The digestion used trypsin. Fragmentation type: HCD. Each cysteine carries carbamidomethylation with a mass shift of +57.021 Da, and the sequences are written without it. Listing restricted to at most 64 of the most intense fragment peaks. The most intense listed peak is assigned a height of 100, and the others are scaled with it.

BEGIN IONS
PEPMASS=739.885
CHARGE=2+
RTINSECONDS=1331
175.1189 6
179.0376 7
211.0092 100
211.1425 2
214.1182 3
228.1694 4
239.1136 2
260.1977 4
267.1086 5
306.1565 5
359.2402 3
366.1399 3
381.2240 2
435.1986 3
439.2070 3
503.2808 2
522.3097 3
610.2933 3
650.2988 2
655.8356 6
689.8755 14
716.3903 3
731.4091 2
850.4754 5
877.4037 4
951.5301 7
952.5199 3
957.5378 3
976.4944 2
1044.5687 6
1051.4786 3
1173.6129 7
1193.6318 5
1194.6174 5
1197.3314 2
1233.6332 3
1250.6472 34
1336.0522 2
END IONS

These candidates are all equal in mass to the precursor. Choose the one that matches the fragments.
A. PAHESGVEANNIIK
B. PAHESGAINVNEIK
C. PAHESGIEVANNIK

PAHESGAINVNEIK, labeled B.

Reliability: confident, 99%
Annotated peaks: 260.1977: y2 | 306.1565: b3 | 435.1986: b4 | 439.2070: b9^2 | 503.2808: y4 | 610.2933: b12^2 | 650.2988: b7 | 655.8356: y12^2 | 716.3903: y6 | 877.4037: b9 | 957.5378: y9 | 976.4944: b10 | 1044.5687: y10 | 1173.6129: y11